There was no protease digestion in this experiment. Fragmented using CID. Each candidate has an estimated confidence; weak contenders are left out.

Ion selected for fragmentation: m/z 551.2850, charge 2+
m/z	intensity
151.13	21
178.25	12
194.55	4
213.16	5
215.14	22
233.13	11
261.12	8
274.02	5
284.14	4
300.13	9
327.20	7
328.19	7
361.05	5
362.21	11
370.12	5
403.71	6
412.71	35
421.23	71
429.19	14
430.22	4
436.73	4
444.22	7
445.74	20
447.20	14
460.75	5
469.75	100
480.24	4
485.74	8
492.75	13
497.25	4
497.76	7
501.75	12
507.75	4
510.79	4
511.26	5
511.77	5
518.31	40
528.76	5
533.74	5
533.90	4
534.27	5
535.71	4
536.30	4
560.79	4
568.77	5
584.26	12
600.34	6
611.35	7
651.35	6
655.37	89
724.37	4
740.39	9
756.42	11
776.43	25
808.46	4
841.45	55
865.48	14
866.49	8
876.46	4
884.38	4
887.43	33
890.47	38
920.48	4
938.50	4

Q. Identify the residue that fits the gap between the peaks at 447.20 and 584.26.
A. Spacing 137.06 -> histidine (H), residue mass 137.06.

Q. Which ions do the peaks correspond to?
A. {"215.14": "y_2", "233.13": "a_2", "261.12": "b_2", "284.14": "PW internal", "328.19": "y_5(2+)", "362.21": "y_3", "412.71": "y_6-NH3(2+)", "421.23": "y_6(2+)", "429.19": "b_3-H2O", "444.22": "b_6(2+)", "447.20": "b_3", "469.75": "y_7(2+)", "480.24": "WHR internal", "492.75": "b_7(2+)", "518.31": "y_4", "584.26": "b_4", "655.37": "y_5", "724.37": "PWHRF internal", "841.45": "y_6", "887.43": "b_6", "938.50": "y_7"}

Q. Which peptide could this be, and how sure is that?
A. YPWHRFPV [firm]

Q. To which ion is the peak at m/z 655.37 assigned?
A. m/z: 655.37 | Ion: y_5 | Description: the last 5 residues (HRFPV), charge 1+

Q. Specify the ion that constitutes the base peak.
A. The annotation at m/z 469.75 is y_7(2+), which stands for the last 7 residues (PWHRFPV), charge 2+.

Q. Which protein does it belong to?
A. Lymphocyte antigen 75 (LY75, O60449), residues 891 to 898.

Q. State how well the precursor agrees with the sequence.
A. Referenced to the computed m/z of 551.2851, the error is -0.1 ppm.